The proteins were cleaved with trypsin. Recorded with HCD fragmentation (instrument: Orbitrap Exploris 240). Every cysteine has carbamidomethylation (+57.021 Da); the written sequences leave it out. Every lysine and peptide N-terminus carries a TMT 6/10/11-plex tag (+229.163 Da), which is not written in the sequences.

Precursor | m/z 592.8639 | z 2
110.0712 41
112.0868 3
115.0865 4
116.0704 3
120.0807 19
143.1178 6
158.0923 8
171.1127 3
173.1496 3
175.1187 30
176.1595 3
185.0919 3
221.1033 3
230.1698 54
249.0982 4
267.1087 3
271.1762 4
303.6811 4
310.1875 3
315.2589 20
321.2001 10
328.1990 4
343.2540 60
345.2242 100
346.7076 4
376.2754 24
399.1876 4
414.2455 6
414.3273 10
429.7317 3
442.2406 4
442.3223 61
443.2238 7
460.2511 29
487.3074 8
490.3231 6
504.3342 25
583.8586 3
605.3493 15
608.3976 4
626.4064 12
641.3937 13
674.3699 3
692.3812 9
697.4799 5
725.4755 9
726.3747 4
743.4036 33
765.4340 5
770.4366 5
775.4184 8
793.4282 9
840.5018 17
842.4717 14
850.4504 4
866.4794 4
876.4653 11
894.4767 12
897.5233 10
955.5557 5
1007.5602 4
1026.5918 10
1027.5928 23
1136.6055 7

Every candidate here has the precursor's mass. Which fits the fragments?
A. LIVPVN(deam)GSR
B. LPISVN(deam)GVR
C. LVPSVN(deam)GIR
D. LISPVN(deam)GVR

C. Matches (b and y ions) = 3 for A, 3 for B, 11 for C and 3 for D.

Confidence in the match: 99%
Explained peaks:
112.0868  immonium R-NH3
143.1178  int. GI-CO
158.0923  y1-NH3
171.1127  int. GI
175.1187  y1
185.0919  int. PS
230.1698  cleaved tag
271.1762  y2-NH3
315.2589  a1
328.1990  y3-NH3
343.2540  b1
345.2242  y3
399.1876  int. PSVN(deam)
414.3273  a2
442.2406  y4-H2O
442.3223  b2
443.2238  y4-NH3
460.2511  y4
583.8586  precursor-H2O^2
608.3976  b4-H2O
626.4064  b4
697.4799  a5
725.4755  b5
726.3747  y7-NH3
743.4036  y7
840.5018  b6
842.4717  y8
897.5233  b7